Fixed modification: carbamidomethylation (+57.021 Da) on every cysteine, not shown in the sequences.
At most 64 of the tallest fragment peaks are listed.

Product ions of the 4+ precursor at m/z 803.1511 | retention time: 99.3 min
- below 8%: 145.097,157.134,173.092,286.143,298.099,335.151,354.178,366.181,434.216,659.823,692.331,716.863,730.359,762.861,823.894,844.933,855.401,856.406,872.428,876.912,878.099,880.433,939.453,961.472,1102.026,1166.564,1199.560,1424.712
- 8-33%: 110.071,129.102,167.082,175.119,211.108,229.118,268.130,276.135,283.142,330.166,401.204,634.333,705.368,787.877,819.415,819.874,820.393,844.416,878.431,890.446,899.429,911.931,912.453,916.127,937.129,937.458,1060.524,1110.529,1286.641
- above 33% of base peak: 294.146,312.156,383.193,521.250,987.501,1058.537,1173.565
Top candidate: (fo)-VTTALGGSVLTGRTM(ox)HCHLDAPANAISVCR
Reliability: 0.85
Alternative assignments: none close
Precursor mass error: +6.6 ppm
Matched intensity: 66%
Bond coverage: 17 of 29
Source protein: GATOR2 complex protein WDR24 (WDR24, Q96S15)
Protein positions: 7-36
Species: Homo sapiens
Annotated peaks:
110.071: imm(H)
145.097: TA-CO internal
173.092: TA internal
175.119: y1
211.108: b2-H2O
229.118: b2
283.142: PAN internal
298.099: HC internal
312.156: b3-H2O
330.166: b3
335.151: y2
354.178: APAN internal
383.193: b4-H2O
401.204: b4
434.216: y3
521.250: y4
634.333: y5
705.368: y6
819.415: y7
872.428: y8-H2O
880.433: y24 3+
890.446: y8
899.429: y25 3+
937.129: y26 3+
937.458: y26 3+ iso1
987.501: y9
1058.537: y10
1173.565: y11
1286.641: y12

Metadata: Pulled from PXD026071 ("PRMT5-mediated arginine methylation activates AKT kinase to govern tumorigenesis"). Species: Homo sapiens. The study asks whether arginine methylation directly regulates AKT kinase activity and identifies PRMT5-mediated symmetric dimethylation of AKT1 at R391. For mass spectrometry, HA-AKT1 was expressed in HEK293T cells, immunoprecipitated, gel-purified and digested to map the methylation site. Sample details: strain: HEK293T; material: cells; genotype: HA-AKT1 overexpression; time: 48 h post transfection; extract: HA immunoprecipitation, AKT1 gel band. enzyme=trypsin. How were the spectra acquired? On Orbitrap Fusion Lumos, using HCD.